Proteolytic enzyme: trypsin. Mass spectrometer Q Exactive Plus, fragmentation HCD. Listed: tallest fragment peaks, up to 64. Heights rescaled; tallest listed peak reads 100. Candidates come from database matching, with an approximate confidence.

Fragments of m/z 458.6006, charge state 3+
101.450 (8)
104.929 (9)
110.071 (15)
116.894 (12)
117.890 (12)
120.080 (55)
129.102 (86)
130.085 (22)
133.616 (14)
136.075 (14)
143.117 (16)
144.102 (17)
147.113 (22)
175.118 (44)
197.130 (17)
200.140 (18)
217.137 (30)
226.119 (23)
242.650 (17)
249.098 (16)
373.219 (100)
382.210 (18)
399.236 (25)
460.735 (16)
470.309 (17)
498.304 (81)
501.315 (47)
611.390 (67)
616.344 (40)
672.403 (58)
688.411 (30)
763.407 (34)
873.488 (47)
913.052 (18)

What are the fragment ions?
175.118 -> y1, 373.219 -> y3, 501.315 -> y4, 616.344 -> y5, 763.407 -> y6, 382.210 -> y6^2, 399.236 -> b3, 498.304 -> b4, 611.390 -> b5, 873.488 -> b7, 242.650 -> y4-NH3^2, 470.309 -> a4, 120.080 -> imm(F)

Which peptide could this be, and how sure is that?
RELVLFDKPTR
Est. probability: 99%

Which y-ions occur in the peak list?
y1, y3, y4, y5 and y6.

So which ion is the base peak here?
Identity of m/z 373.219: y3 - the last 3 residues (PTR), charge 1+.

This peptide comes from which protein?
Divergent protein kinase domain 1B (DIPK1B, Q5VUD6), residues 135 to 145.

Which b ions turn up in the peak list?
b3, b4, b5 and b7.